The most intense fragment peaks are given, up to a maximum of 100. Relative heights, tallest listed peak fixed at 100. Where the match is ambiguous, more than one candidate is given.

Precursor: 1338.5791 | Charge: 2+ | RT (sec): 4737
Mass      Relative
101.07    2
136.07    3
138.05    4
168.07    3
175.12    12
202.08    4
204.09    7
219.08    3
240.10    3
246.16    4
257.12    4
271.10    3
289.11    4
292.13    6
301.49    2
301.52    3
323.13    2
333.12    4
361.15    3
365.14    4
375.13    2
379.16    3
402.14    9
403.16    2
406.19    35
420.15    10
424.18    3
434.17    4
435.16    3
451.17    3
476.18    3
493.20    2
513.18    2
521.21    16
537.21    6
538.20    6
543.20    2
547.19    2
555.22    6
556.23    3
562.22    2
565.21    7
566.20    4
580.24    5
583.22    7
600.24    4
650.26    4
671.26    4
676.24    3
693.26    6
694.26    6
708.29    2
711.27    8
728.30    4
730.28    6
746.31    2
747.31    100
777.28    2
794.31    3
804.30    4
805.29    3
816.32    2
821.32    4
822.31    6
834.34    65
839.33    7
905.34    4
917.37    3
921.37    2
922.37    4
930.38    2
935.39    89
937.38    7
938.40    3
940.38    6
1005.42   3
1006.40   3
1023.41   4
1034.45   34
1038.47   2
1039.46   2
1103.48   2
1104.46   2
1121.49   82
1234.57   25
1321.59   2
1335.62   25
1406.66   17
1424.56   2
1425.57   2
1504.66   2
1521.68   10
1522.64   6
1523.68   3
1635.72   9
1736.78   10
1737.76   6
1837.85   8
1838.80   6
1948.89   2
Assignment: none found

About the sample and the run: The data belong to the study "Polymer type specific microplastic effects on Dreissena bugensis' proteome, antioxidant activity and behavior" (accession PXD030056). The sample was obtained from Dreissena rostriformis bugensis. Recorded for this sample: material: digestive gland. The proteins had been digested by trypsin. Spectra were acquired on Q Exactive HF-X.